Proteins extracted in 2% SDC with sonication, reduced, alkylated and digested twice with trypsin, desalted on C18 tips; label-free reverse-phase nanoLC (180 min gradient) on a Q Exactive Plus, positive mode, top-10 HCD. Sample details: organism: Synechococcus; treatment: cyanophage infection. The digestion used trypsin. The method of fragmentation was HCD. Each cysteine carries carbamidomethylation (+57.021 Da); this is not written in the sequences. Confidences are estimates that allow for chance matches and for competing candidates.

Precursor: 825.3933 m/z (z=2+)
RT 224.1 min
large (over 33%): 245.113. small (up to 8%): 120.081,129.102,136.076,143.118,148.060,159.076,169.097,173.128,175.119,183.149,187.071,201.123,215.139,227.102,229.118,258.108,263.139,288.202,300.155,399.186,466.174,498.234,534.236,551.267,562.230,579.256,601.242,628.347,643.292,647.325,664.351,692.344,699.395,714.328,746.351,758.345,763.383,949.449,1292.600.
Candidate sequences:
#1 GFNM(ox)ILAGELDDLPE (confidence 99%)
Molecular formula: C72H112N16O26S
Theoretical neutral mass: 1648.7654 Da
Error: +4.0 ppm
Intensity explained: 75%
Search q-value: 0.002
Neutral mass: 1648.772 Da
Termini: one end was not made by the enzyme
Residues the ladder does not order: G1-M4, G8-E9, L10-D12
Peaks accounted for: 120.08 = imm(F), 148.06 = y1, 159.08 = int. GE-CO, 187.07 = int. GE, 201.12 = int. LD-CO, 227.10 = y2-H2O, 229.12 = int. LD, 245.11 = y2, 258.11 = int. AGE, 300.16 = int. GEL, 466.17 = b4, 551.27 = a5, 562.23 = b5-NH3, 579.26 = b5, 628.35 = b6-CH4SO, 664.35 = a6, 692.34 = b6, 746.35 = b7-NH3, 763.38 = b7, 949.45 = b9, 1292.60 = b12